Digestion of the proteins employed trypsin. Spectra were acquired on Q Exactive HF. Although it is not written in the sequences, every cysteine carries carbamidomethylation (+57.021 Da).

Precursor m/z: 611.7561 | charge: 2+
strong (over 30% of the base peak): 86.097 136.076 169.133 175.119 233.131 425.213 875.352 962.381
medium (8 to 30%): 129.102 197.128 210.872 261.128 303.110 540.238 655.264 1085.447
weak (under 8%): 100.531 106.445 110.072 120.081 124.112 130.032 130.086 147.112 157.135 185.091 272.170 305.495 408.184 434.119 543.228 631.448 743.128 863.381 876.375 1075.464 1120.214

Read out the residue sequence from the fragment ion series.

The neutral mass calculated from the precursor m/z 611.7561 and charge 2+ is 1221.498 Da.

Take water plus a proton (19.018) as the start and read the y series from the C-terminus:
y1 175.119: +156.101 = R
y3 425.213: +250.094 = maybe S + Y; order not shown
y4 540.238: +115.025 = D
y5 655.264: +115.026 = D
y7 875.352: +220.088 = maybe G + Y; order not shown
y8 962.381: +87.029 = S
y9 1075.464: +113.083 = L/I
Beyond the last y ion, up to the whole peptide (MH+): 147.04 = M(+15.99)

What the steps support is M[+15.9949]LS[220.088 Da]DD[250.094 Da]R; they leave the rest open. L is written for L/I.

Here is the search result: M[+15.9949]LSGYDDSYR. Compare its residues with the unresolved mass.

The gap of 220.088 is GY, calculated 220.085.
The gap of 250.094 is SY, calculated 250.095.
Peptide mass: 1221.497 Da (calculated).

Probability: 0.99
Annotated peaks: 86.097 is immonium L/I | 136.076 is immonium Y | 175.119 is y1 | 197.128 is b2-CH4SO | 233.131 is a2 | 261.128 is b2 | 408.184 is y3-NH3 | 425.213 is y3 | 540.238 is y4 | 655.264 is y5 | 875.352 is y7 | 962.381 is y8 | 1075.464 is y9